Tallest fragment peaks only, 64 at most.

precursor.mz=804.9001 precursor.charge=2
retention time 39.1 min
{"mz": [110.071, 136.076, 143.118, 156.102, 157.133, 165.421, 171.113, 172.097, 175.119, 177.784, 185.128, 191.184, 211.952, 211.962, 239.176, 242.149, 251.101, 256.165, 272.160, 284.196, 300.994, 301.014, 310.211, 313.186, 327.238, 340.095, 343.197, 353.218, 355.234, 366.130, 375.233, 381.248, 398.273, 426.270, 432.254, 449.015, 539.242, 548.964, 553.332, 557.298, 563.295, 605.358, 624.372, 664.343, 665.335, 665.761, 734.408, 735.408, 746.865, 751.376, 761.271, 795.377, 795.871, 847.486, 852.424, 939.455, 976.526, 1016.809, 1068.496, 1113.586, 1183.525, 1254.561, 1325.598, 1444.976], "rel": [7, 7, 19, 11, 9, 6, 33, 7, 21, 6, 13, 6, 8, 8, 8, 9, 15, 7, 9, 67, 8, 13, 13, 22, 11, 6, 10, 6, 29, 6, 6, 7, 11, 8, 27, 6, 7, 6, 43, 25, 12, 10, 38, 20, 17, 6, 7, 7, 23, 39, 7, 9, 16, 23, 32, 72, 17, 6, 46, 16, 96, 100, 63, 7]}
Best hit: GILAADESTSTMGK[Lactyl]R
How sure: 0.90
Modifications: lactylation on K14
Elemental formula: C65H113N19O26S
Calculated mass: 1607.7825 Da
Precursor error: +2.0 ppm
Explained intensity: 60%
Bond coverage: 13 of 14
Neutral mass: 1607.786 Da
Order not shown by the fragments: G1-I2
Matched peaks:
* 175.119 = y1
* 375.233 = y2
* 432.254 = y3
* 563.295 = y4
* 664.343 = y5
* 751.376 = y6
* 852.424 = y7
* 939.455 = y8
* 1068.496 = y9
* 1183.525 = y10
* 1254.561 = y11
* 1325.598 = y12
* 171.113 = b2
* 284.196 = b3
* 355.234 = b4
* 426.270 = b5
* 143.118 = a2
* 327.238 = a4
* 398.273 = a5
* 157.133 = int(LA-CO)
* 185.128 = int(LA)
* 256.165 = int(LAA)

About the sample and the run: Species of origin: Frankliniella sp. BIOUG14947-G11. Conditions of this sample: material: whole insect; extract: anti-lactyllysine immunoaffinity enrichment. The digesting enzyme was trypsin. The mass spectrometer used was Q Exactive HF, with HCD as the fragmentation method.